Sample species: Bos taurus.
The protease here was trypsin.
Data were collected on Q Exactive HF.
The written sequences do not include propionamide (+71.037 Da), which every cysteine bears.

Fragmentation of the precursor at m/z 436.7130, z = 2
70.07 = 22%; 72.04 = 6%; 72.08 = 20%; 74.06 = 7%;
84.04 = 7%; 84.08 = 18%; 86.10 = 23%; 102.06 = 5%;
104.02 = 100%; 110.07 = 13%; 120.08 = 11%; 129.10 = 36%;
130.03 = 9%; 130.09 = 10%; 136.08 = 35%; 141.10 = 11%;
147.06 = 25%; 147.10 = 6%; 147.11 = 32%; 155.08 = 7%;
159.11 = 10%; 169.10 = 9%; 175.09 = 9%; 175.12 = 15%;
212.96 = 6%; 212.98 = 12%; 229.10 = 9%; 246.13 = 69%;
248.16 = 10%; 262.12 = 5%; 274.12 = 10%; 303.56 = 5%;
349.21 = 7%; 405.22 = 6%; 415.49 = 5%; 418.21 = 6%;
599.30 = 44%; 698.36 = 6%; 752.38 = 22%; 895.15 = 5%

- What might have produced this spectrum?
  1. CVYSTTK - confident

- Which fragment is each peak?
  - 72.08: imm(V)
- 74.06: imm(T)
- 84.08: imm(K-NH3)
- 129.10: y1-H2O
- 130.09: y1-NH3
- 136.08: imm(Y)
- 147.06: a1
- 147.11: y1
- 246.13: a2
- 248.16: y2
- 274.12: b2
- 349.21: y3
- 599.30: y5
- 698.36: y6

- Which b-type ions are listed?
  b2.

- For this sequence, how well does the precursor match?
  The expected m/z is 436.7128, making the error +0.6 ppm.